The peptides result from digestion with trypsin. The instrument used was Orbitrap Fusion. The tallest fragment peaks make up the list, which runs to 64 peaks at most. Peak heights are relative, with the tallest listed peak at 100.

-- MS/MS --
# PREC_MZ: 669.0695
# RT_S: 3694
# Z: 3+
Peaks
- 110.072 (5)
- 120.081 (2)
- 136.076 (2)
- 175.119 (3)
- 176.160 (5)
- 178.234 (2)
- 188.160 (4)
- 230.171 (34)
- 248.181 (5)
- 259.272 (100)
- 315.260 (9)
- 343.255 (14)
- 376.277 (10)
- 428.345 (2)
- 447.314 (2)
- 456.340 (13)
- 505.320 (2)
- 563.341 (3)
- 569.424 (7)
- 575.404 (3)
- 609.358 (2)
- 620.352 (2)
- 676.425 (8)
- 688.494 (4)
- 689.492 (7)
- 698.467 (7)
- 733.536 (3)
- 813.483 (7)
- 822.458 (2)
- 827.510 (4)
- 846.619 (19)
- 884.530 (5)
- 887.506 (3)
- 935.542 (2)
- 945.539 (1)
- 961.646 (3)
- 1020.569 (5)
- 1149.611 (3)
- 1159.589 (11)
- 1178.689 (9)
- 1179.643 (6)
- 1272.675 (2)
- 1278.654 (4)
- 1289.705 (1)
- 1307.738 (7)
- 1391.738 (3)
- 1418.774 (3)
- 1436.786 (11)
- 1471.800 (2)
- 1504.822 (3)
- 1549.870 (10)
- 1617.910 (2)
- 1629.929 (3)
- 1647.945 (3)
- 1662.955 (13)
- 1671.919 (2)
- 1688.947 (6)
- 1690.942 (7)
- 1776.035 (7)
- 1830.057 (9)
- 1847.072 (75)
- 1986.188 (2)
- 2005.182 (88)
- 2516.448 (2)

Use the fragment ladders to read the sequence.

Precursor record: m/z 669.0695 | charge 3+ | neutral mass 2004.187 Da.

Stepping through the y ions from the C-terminus, beginning from water plus a proton (19.018):
y1 376.277: +357.259 = K(+229.16)
y2 733.536: +357.259 = K(+229.16)
y3 846.619: +113.083 = L/I
y4 961.646: +115.027 = D
y(n) 1307.738: +346.092 = a gap consistent with C(+57.02) + W
y(n) 1436.786: +129.048 = E
y(n) 1549.870: +113.084 = L/I
y(n) 1662.955: +113.085 = L/I
MH+ minus the last y ion: 342.24 = L/I with the terminal +229.16

b-ion ladder, read starting at the N-terminus, from a single proton (1.007):
b1 343.255: +342.248 = L/I with the terminal +229.16
b2 456.340: +113.085 = L/I
b3 569.424: +113.084 = L/I
b4 698.467: +129.043 = E
b5 827.510: +129.043 = E
b6 884.530: +57.020 = G
b8 1159.589: +275.059 = a gap consistent with C(+57.02) + D
b9 1272.675: +113.086 = L/I
b10 1629.929: +357.254 = K(+229.16)
Whole peptide (MH+, less water) minus the last b ion: 357.25 = K(+229.16)

Across the two ladders, b 884.530 to the complement of y 961.646: 160.03 = C(+57.02)

The peptide (+229.16)-LLIEEGC(+57.02)DIK(+229.16)K(+229.16) is the match, with a theoretical mass of 2004.190 Da. These steps cannot tell L from I.

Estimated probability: 0.99
Assigned peaks: 230.17 cleaved tag, 315.26 a1, 343.26 b1, 376.28 y1, 428.35 a2, 456.34 b2, 569.42 b3, 698.47 b4, 733.54 y2, 827.51 b5, 846.62 y3, 884.53 b6, 961.65 y4, 1159.59 b8, 1272.68 b9, 1307.74 y7, 1418.77 y8-H2O, 1436.79 y8, 1549.87 y9, 1629.93 b10, 1662.96 y10